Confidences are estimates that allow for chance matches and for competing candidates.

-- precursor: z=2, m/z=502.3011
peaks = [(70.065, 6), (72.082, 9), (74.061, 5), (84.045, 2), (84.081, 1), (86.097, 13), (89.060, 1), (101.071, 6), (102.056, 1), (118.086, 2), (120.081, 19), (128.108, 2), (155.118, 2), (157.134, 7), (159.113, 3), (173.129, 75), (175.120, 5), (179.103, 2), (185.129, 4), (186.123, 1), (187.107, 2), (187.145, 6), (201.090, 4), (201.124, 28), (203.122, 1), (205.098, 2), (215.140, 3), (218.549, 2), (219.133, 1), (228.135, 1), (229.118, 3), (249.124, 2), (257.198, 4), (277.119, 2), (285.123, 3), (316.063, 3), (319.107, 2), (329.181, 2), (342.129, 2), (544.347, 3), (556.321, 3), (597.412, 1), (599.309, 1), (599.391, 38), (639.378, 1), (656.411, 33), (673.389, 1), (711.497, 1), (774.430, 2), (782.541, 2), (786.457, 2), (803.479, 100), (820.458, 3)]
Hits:
1) TVFGPTLLR (confidence 95%)
Share of listed intensity explained: 80%
Bond coverage: 4 of 8
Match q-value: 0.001
Residues whose order the peaks leave open: T1-V2, P5-L8
Assigned peaks: 803.479 is y(7), 173.129 is a(2), 599.391 is y(5), 656.411 is y(6), 201.124 is b(2), 120.081 is imm. F, 86.097 is imm. L/I, 72.082 is imm. V, 70.065 is imm. P, 187.145 is internal TL-CO, 175.120 is y(1), 74.061 is a(1), 215.140 is internal TL, 786.457 is y(7)-NH3, 205.098 is internal FG, 639.378 is y(6)-NH3

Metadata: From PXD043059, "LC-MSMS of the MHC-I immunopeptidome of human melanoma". The sample under study is from Homo sapiens. The sample: extract: MHC class I immunoprecipitated peptides. No enzymatic digestion preceded the measurement of these peptides. The data come from orbitrap.